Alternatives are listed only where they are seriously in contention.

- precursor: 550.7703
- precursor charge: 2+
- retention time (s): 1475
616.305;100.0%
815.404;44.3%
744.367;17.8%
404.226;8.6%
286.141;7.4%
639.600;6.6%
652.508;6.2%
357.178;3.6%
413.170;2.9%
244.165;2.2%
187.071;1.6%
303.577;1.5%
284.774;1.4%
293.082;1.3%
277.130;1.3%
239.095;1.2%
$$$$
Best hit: ADVAQPDQTR
Estimated confidence: confident
Mods: none
Molecular formula: C44H73N15O18
Precursor mass error: +0.2 ppm
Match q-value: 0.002
Source protein: rRNA 2'-O-methyltransferase fibrillarin (FBL, P22087)
Order taken from the database: A1-D2, P6-D7, Q8-R10
What each peak is:
187.071  b2
286.141  b3
357.178  b4
404.226  y3
616.305  y5
744.367  y6
815.404  y7

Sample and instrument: Taxonomy: Homo sapiens. Enzymatic digestion was performed using trypsin. Acquisition instrument: Q Exactive.